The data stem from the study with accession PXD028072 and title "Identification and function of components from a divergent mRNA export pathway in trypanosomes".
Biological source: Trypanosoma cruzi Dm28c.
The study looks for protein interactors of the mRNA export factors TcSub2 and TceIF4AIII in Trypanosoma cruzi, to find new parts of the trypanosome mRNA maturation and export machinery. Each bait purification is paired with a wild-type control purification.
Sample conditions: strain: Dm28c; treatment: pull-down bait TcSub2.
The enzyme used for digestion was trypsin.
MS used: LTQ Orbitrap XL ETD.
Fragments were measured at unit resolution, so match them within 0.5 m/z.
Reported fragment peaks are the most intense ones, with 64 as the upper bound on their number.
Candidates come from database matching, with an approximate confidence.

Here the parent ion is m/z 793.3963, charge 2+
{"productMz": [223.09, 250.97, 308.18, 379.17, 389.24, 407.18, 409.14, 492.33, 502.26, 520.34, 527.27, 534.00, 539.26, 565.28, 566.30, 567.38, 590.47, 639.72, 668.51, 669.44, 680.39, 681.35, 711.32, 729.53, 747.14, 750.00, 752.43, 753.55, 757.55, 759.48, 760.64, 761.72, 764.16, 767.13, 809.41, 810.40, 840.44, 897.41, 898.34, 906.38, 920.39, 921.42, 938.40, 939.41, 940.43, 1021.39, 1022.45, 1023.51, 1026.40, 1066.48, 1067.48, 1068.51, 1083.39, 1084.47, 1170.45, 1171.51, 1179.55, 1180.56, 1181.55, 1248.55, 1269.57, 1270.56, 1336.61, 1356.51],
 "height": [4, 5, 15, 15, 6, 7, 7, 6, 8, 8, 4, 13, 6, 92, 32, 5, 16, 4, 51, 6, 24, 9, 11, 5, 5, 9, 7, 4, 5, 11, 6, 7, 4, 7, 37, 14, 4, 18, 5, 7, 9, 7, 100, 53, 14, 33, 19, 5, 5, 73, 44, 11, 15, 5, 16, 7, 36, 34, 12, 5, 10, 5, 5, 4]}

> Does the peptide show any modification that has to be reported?
No, there is none to report.

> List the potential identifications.
1. SYGVLKEEDGVAYR (prob. 99%)

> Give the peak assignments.
  223.09 a2
  250.97 b2
  308.18 b3
  379.17 a4
  389.24 b4-H2O
  407.18 b4
  409.14 y3
  492.33 a5
  502.26 b5-H2O
  520.34 b5
  534.00 y9(2+)
  565.28 y5
  566.30 y5 13C
  590.47 y10(2+)
  639.72 y11(2+)
  668.51 y12(2+)
  680.39 y6
  681.35 y6 13C
  750.00 y13(2+)
  759.48 b7-H2O
  760.64 b7-H2O 13C
  809.41 y7
  810.40 y7 13C
  906.38 b8
  920.39 y8-H2O
  938.40 y8
  939.41 y8 13C
  1021.39 b9
  1022.45 b9 13C
  1066.48 y9
  1067.48 y9 13C
  1179.55 y10
  1180.56 y10 13C
  1248.55 b12

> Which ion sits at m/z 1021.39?
The peak at m/z 1021.39 comes from b9, that is, the first 9 residues (SYGVLKEED), charge 1+.